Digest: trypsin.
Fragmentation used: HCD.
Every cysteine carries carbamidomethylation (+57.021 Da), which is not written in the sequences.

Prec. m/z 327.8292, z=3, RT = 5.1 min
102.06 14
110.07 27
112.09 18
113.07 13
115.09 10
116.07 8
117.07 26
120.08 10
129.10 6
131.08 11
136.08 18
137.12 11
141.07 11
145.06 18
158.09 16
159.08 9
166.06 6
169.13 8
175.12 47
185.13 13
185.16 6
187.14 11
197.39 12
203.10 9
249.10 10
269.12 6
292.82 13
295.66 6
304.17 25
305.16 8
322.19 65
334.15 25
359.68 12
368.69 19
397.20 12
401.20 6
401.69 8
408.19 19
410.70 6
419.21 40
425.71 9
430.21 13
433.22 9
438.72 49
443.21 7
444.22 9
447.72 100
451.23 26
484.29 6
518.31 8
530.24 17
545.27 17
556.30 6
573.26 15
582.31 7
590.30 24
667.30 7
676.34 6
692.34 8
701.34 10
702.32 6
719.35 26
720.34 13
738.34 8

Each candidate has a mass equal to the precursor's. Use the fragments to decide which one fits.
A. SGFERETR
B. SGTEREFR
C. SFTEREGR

Answer: B

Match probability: 0.99
What each peak is: {"102.06": "immonium E", "112.09": "immonium R-NH3", "117.07": "a2", "120.08": "immonium F", "131.08": "int. GT-CO", "141.07": "int. GT-H2O", "145.06": "b2", "158.09": "y1-NH3", "159.08": "int. GT", "175.12": "y1", "295.66": "y4-NH3²⁺", "304.17": "y4²⁺", "305.16": "y2-NH3", "322.19": "y2", "359.68": "y5-H2O²⁺", "368.69": "y5²⁺", "410.70": "y6-NH3²⁺", "419.21": "y6²⁺", "433.22": "y3-H2O", "438.72": "y7-H2O²⁺", "444.22": "int. GTER", "447.72": "y7²⁺", "451.23": "y3", "590.30": "y4-NH3", "719.35": "y5-NH3"}